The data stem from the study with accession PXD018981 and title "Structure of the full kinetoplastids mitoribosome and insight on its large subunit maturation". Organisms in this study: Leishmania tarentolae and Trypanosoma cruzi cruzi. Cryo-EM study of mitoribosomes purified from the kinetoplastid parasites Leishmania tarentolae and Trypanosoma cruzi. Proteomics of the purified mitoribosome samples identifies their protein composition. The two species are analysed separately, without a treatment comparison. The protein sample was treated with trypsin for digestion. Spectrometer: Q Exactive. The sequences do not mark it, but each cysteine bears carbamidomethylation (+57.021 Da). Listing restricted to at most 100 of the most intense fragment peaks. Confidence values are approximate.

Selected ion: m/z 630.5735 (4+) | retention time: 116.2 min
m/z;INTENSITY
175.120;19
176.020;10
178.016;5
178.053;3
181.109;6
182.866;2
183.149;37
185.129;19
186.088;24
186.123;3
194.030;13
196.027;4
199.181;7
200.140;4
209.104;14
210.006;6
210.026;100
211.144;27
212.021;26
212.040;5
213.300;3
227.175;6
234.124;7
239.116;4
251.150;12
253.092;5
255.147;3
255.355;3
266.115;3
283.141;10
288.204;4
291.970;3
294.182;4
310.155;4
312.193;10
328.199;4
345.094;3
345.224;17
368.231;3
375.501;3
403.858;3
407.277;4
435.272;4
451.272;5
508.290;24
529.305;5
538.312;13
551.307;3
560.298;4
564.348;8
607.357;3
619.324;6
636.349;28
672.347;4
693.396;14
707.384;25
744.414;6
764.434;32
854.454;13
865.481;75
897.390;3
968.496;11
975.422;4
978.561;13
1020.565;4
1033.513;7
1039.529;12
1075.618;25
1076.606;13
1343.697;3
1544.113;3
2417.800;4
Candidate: ALLHATHLYHDAHANFAQYGLR (near certain, 99%)
Theoretical neutral mass: 2518.2618 Da; From protein: Dihydrolipoyl dehydrogenase (LtaPh_3235200, A0A640KRD1); Residues: 60-81; Stretches of unproven order: A1-L2, L3-H4, A5-T6, L8-Y9, H10-A12
Peak identities:
- 175.120: y1
- 185.129: b2
- 288.204: y2
- 328.199: y3-NH3
- 345.224: y3
- 407.277: a4
- 435.272: b4
- 508.290: y4
- 607.357: b6
- 619.324: y5-NH3
- 636.349: y5
- 672.347: b12 2+
- 707.384: y6
- 744.414: b7
- 854.454: y7
- 968.496: y8
- 1020.565: b9
- 1039.529: y9
- 1343.697: b12